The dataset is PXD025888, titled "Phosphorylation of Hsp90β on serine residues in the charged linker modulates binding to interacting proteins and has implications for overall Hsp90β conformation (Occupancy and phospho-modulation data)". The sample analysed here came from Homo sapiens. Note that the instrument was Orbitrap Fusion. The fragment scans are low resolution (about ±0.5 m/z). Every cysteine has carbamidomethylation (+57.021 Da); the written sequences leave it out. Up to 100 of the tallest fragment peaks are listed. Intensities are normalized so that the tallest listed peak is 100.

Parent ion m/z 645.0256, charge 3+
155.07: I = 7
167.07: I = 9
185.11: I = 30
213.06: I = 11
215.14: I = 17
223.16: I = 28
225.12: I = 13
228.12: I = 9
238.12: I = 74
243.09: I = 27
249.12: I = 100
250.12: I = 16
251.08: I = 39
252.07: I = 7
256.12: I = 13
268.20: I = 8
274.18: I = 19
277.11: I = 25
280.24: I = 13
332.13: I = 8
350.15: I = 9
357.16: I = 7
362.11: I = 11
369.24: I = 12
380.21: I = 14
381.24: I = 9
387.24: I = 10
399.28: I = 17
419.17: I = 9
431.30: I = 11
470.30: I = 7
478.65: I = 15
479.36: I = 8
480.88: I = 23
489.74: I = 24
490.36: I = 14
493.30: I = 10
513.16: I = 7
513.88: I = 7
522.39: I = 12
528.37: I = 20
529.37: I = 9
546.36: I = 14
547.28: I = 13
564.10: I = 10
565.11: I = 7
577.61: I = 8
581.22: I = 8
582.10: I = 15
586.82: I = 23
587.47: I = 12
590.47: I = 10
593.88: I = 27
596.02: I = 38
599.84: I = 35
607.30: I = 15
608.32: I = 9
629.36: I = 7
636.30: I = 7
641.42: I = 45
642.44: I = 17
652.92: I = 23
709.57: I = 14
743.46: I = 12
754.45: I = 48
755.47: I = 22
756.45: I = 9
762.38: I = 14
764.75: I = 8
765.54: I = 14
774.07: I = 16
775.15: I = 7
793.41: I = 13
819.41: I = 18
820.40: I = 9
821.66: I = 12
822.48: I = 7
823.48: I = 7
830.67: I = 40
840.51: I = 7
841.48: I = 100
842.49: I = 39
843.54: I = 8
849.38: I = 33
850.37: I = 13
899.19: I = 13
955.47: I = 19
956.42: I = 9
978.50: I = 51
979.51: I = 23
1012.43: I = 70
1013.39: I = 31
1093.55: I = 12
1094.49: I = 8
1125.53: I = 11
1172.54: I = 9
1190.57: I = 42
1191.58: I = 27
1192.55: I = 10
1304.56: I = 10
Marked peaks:
185.11: y(1) +R[+10.0083]
399.28: y(3) +TL
528.37: y(4) +E
641.42: y(5) +I
754.45: y(6) +I
841.48: y(7) +S
978.50: y(8) +H
489.74: y(8) 2+
1093.55: y(9) +D
1190.57: y(10) +P
596.02: y(10) 2+
652.92: y(11) 2+ +N
709.57: y(12) 2+ +I
774.07: y(13) 2+ +E
830.67: y(14) 2+ +L
899.19: y(15) 2+ +H
599.84: y(15) 3+
274.18: b(2) +K[+8.0142]H
387.24: b(3) +L
629.36: b(5) +EI
743.46: b(6) +N
840.51: b(7) +P
955.47: b(8) +D
590.47: b(10) 2+ +HS
167.07: y(1)-H2O
256.12: b(2)-H2O
369.24: b(3)-H2O
581.22: b(10)-H2O 2+
529.37: y(4) iso1
642.44: y(5) iso1
755.47: y(6) iso1
842.49: y(7) iso1
956.42: b(8) iso1
979.51: y(8) iso1
1094.49: y(9) iso1
1191.58: y(10) iso1
Possible sequences:
#1 K[+8.0142]HLEINPDHSIIETLR[+10.0083] (0.99)
Modified residues: a heavy SILAC label on K1 and a heavy SILAC label on R16 | Calculated mass: 1932.0548 Da | Precursor error: +0.1 ppm | Matched intensity: 45% | Bond coverage: 14 of 15 | From protein: Heat shock protein HSP 90-alpha (HSP90AA1, P07900) | Species: Homo sapiens | Order not shown by the fragments: T14-L15